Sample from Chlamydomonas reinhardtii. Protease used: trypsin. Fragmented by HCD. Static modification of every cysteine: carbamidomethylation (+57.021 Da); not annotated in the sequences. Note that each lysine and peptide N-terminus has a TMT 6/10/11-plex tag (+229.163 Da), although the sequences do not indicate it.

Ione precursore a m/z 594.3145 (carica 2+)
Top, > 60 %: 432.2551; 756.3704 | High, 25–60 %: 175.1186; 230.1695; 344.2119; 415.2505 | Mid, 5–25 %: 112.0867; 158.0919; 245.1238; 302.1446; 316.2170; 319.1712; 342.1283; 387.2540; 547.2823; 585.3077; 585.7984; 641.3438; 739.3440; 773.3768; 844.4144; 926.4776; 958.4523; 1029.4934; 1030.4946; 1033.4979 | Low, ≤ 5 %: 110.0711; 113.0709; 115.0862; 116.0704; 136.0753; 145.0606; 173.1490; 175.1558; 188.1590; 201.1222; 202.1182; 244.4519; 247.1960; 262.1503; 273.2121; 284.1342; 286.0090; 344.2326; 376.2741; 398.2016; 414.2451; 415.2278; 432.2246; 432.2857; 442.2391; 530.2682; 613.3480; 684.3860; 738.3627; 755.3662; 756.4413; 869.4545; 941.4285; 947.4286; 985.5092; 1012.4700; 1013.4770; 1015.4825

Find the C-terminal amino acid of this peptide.
R, that is, arginine.

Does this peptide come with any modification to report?
No, nothing to report.

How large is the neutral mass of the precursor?
1186.614 Da [(m/z − 1.00728) × 2].

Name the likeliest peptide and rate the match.
NAPEDIGSR
Estimated confidence: 99%
Next best: none in contention

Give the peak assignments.
112.0867 [imm(R-NH3)]; 145.0606 [int. GS]; 158.0919 [y1-NH3]; 175.1186 [y1]; 230.1695 [intact tag]; 245.1238 [y2-NH3]; 262.1503 [y2]; 302.1446 [y3-NH3]; 316.2170 [a1]; 319.1712 [y3]; 342.1283 [int. PED]; 344.2119 [b1]; 387.2540 [a2]; 414.2451 [y4-H2O]; 415.2278 [y4-NH3]; 415.2505 [b2]; 432.2551 [y4]; 547.2823 [y5]; 585.3077 [parent-H2O++]; 585.7984 [parent-NH3++]; 613.3480 [a4]; 641.3438 [b4]; 738.3627 [b5-H2O]; 739.3440 [b5-NH3]; 755.3662 [y7-H2O]; 756.3704 [b5]; 773.3768 [y7]; 844.4144 [y8]; 869.4545 [b6]; 926.4776 [b7]

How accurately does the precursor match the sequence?
With a calculated m/z of 594.3145, the error comes to 0.0 ppm.

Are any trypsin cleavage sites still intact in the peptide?
It has none.